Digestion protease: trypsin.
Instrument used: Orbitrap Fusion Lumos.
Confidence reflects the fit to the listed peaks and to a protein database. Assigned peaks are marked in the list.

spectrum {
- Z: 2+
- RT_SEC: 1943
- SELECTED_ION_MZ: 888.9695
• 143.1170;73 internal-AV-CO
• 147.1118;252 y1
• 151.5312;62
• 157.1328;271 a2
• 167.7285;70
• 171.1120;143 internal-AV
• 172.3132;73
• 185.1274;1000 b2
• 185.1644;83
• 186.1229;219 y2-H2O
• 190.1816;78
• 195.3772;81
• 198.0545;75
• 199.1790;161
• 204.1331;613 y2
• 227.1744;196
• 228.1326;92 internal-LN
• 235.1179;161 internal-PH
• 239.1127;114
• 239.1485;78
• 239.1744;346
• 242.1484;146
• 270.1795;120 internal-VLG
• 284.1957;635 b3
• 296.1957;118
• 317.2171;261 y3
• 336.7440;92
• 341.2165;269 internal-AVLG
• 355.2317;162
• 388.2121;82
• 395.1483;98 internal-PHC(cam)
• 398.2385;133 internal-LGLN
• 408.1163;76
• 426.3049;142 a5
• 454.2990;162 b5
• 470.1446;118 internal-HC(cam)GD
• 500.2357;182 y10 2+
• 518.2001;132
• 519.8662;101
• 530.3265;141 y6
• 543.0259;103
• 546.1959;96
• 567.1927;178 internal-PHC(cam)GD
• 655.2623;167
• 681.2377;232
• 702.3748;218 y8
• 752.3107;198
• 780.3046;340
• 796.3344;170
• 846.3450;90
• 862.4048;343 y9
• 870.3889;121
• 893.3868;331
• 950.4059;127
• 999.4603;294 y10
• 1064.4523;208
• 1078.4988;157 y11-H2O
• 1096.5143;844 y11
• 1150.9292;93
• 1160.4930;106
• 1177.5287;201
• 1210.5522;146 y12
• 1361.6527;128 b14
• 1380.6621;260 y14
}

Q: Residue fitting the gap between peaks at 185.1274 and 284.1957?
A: The interval measures 99.0683 and matches valine (V), residue mass 99.0684.

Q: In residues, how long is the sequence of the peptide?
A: 18 amino acid residues.

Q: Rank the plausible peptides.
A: IAVLGLNPHC(cam)GDGGVIGK
Assignment confidence: very strong

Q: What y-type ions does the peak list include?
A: y1, y2, y3, y6, y8, y9, y10, y11, y12 and y14.

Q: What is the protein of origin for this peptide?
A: 4-hydroxythreonine-4-phosphate dehydrogenase (Fjoh_0649, A5FM92), residues 206 to 223.